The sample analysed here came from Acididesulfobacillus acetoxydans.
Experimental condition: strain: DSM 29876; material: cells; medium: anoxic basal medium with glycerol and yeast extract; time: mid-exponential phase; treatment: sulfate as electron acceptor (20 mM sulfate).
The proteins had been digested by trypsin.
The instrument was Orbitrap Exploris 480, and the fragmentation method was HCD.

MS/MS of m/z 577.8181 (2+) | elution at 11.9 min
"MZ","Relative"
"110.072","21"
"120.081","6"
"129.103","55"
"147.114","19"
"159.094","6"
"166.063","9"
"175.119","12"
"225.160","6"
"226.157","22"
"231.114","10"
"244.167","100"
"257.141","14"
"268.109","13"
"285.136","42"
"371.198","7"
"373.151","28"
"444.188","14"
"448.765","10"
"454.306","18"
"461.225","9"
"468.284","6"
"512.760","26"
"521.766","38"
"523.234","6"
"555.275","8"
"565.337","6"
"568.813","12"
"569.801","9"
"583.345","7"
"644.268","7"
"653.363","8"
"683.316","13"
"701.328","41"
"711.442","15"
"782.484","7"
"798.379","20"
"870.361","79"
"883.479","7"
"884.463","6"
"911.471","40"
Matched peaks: 147.114 = y_1 +K, 244.167 = y_2 +P, 454.306 = y_4 +PL, 583.345 = y_5 +E, 711.442 = y_6 +K, 782.484 = y_7 +A, 448.765 = y_8 2+ +N, 373.151 = b_3 +(pyro)-EFN, 444.188 = b_4 +A, 701.328 = b_6 +KE, 798.379 = b_7 +P, 911.471 = b_8 +L, 129.103 = y_1-H2O, 226.157 = y_2-H2O, 565.337 = y_5-H2O, 683.316 = b_6-H2O, 231.114 = a_2, 568.813 = prec-H2O 2+, 468.284 = internal KEPL, 120.081 = Imm-F
Peptide candidates:
* (pyro)-EFNAKEPLPK (75%)
Precursor neutral mass: 1153.622 Da